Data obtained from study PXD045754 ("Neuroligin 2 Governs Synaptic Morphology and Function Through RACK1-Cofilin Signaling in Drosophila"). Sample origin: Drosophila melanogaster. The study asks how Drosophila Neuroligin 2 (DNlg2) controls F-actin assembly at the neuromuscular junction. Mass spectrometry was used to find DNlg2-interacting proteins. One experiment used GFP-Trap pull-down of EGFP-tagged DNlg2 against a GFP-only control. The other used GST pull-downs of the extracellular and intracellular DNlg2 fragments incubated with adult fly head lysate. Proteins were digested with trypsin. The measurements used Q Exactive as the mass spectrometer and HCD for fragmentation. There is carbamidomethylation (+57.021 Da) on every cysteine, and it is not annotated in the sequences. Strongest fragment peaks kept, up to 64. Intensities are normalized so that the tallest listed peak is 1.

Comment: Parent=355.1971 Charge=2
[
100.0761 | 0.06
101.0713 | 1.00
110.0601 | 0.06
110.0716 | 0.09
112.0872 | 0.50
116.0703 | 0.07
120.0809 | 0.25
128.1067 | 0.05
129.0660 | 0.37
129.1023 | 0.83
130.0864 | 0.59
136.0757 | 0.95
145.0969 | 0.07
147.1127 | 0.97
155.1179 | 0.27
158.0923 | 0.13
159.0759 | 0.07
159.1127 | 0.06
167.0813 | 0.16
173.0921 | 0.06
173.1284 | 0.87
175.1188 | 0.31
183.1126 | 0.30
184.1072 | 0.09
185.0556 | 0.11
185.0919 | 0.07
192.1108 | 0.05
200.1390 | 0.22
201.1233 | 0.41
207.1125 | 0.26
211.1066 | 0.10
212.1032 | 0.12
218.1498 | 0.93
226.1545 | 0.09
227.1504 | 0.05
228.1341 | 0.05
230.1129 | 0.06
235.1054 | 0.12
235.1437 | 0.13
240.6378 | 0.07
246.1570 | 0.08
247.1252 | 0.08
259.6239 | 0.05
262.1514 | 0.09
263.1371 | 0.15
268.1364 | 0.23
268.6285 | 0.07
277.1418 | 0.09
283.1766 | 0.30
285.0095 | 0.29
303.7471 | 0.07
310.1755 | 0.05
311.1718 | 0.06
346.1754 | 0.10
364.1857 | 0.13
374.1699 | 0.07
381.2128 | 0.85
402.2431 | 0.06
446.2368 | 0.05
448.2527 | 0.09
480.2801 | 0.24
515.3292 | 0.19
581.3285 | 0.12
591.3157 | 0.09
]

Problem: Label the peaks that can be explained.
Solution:
  101.0713 a2
  147.1127 y1
  136.0757 immonium Y
  218.1498 y2
  381.2128 y3
  129.1023 y1-18
  130.0864 y1-17
  201.1233 y2-17
  129.0660 b2
  207.1125 internal YA-28
  480.2801 y4
  200.1390 y2-18
  263.1371 internal VY
  235.1437 internal VY-28
  364.1857 y3-17
  235.1054 internal YA
  212.1032 b3-18
  581.3285 y5
  145.0969 internal AT-28
  173.0921 internal AT
  311.1718 b4-18
  230.1129 b3

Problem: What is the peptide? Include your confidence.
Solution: GATVYAK
Confidence: 98%

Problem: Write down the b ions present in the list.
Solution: b2 and b3.

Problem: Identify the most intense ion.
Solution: That peak, m/z 101.0713, is a2: the first 2 residues (GA), charge 1+, minus CO.

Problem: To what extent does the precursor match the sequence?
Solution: The theoretical m/z is 355.1976, which gives an error of -1.4 ppm.